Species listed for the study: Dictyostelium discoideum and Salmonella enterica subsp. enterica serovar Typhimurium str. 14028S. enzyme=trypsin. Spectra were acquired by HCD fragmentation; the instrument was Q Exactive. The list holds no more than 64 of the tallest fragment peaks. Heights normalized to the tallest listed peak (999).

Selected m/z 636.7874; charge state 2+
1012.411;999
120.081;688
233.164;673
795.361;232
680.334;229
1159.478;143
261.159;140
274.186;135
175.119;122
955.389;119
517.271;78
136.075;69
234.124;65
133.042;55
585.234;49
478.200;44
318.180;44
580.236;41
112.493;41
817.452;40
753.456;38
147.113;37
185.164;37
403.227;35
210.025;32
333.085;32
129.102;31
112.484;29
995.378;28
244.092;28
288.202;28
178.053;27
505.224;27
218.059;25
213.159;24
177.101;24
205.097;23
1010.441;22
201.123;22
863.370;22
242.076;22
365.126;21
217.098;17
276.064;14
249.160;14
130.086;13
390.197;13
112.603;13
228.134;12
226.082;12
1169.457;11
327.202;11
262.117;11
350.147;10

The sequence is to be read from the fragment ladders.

The precursor is at m/z 636.7874, its charge is 2+, and its neutral mass is 1271.560 Da.

y series, read from the C-terminus, starting from water plus a proton (19.018):
y1 175.119: +156.101 = R
y2 274.186: +99.067 = V
y3 403.227: +129.041 = E
y4 517.271: +114.044 = N
y5 680.334: +163.063 = Y
y6 795.361: +115.027 = D
y7 955.389: +160.028 = C(+57.02)
y8 1012.411: +57.022 = G
y9 1159.478: +147.067 = F
Subtract the last y ion from the whole peptide (MH+): 113.09 = L/I

b ions: N-terminus first, starting mass one proton (1.007):
b2 261.159: +260.152 = a gap that could be F + L/I
b3 318.180: +57.021 = G

The spectrum matches LFGC[Carbamidomethyl]DYNEVR, whose calculated mass is 1271.560 Da. The steps do not tell L from I, so the letters chosen there are not shown by the ladders.

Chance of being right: 0.99
Assigned peaks:
y1	175.119
y2	274.186
y3	403.227
y4	517.271
y5	680.334
y6	795.361
y7	955.389
y7++	478.200
y8	1012.411
y9	1159.478
b2	261.159
b3	318.180
y8-NH3	995.378
a2	233.164
internal-FG-CO	177.101
internal-FG	205.097
internal-GC[Carbamidomethyl]	218.059
internal-NE-H2O	226.082
internal-NE	244.092
internal-C[Carbamidomethyl]D	276.064
internal-GC[Carbamidomethyl]D	333.085
internal-FGC[Carbamidomethyl]	365.126
imm. F	120.081
imm. C(cam)	133.042
imm. Y	136.075